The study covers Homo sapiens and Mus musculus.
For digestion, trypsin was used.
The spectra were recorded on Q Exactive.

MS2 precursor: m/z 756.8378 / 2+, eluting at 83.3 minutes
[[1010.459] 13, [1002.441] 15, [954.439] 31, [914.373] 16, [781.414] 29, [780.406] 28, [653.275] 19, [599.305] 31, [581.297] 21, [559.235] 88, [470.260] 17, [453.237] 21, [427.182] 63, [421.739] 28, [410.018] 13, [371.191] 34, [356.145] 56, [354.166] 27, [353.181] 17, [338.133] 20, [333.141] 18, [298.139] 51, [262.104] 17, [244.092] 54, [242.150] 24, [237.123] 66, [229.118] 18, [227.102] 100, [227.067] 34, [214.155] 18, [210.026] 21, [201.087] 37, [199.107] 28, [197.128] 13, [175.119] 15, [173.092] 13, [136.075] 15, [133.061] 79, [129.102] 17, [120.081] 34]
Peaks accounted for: 133.061 y1, 173.092 internal EA-CO, 199.107 internal EP-CO, 201.087 internal EA, 214.155 a2, 227.102 internal EP, 229.118 internal EV, 242.150 b2, 244.092 y2-H2O, 262.104 y2, 298.139 internal PEA, 333.141 y3, 338.133 internal EPE-H2O, 353.181 b3-H2O, 354.166 b3-NH3, 356.145 internal EPE, 371.191 b3, 427.182 internal EPEA, 453.237 b4-NH3, 470.260 b4, 559.235 y5, 581.297 b5-H2O, 599.305 b5, 653.275 internal PEEPEA, 914.373 y8, 954.439 b8
Sequence: QLEVEPEEPEAEN
Estimated probability: 99%
Molecular formula: C63H97N15O28
Theoretical neutral mass: 1511.6627 Da
Precursor error: -1.1 ppm
Matched intensity: 73%
From protein: Lon protease homolog, mitochondrial (LONP1, P36776)
Precursor neutral mass: 1511.661 Da
Stretches of unproven order: Q1-L2, P6-E8, P9-E10